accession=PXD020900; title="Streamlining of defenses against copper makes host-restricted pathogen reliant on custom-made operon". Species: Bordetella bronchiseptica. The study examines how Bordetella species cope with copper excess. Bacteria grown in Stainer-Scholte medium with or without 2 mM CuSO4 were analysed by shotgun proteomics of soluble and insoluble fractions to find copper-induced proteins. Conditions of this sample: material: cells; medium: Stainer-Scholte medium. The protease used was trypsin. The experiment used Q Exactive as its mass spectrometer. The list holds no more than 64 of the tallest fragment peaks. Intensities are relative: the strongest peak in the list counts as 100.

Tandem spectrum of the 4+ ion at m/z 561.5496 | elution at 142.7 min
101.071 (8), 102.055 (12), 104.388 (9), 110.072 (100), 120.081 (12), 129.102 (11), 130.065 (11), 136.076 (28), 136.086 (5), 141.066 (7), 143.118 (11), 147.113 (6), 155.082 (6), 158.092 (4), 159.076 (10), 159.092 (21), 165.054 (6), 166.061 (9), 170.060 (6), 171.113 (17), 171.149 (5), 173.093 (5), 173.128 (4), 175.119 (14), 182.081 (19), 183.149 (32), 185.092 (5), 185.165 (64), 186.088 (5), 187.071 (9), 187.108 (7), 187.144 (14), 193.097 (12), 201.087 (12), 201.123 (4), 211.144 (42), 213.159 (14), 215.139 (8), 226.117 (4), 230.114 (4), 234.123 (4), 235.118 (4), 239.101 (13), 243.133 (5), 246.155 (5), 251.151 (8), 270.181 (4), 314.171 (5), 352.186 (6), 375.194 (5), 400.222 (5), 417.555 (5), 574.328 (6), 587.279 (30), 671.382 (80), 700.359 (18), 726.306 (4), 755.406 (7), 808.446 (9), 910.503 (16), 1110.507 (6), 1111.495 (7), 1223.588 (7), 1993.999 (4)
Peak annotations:
imm. E: 102.055
imm. H: 110.072
y1-NH3: 158.092
y1: 175.119
a2: 185.165
b2: 213.159
int. PGA: 226.117
int. GAT: 230.114
int. AEI: 314.171
y6: 574.328
y7: 671.382
y8: 808.446
Interpretation: IVAEIAHSDTGIDIHPGATIGR
Est. probability: 60%
Not ruled out: anything else, 40%
Observed mass: 2242.169 Da